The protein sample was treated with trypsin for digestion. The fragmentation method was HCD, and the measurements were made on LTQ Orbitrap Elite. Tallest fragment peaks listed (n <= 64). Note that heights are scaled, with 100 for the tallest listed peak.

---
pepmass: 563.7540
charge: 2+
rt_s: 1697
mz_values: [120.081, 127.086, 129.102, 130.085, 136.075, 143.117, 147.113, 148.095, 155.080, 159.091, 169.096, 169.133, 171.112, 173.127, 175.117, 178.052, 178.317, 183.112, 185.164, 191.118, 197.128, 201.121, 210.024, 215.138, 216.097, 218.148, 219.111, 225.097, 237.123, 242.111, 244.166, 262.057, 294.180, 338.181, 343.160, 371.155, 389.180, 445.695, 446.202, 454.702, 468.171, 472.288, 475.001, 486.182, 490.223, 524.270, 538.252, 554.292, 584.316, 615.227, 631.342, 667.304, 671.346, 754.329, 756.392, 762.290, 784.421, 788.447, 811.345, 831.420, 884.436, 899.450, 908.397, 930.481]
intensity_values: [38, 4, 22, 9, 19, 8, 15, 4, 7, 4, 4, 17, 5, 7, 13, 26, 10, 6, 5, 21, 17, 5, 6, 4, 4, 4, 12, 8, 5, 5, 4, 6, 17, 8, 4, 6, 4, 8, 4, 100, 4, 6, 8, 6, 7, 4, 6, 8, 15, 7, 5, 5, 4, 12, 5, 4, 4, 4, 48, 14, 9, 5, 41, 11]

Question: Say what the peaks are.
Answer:
* 147.113 = y1 +K
* 294.180 = y2 +F
* 538.252 = y4 +DE
* 754.329 = y6 +SE
* 811.345 = y7 +G
* 908.397 = y8 +P
* 454.702 = y8++
* 490.223 = y9++ +A
* 219.111 = b2 +FA
* 129.102 = y1-H2O
* 130.085 = y1-NH3
* 445.695 = y8-H2O++
* 191.118 = a2
* 127.086 = int PG-CO
* 155.080 = int PG
* 169.096 = int AP
* 242.111 = int PGS
* 371.155 = int PGSE
* 486.182 = int PGSED
* 615.227 = int PGSEDE
* 120.081 = imm. F

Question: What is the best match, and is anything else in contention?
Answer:
1) FAPGSEDEFK (99%)

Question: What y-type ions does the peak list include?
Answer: y1, y2, y4, y6, y7, y8 and y9.

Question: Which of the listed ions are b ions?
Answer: b2.

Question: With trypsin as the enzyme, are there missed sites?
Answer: It has none.

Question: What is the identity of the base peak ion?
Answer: m/z 454.702 is identified as y8++, representing the last 8 residues (PGSEDEFK), charge 2+.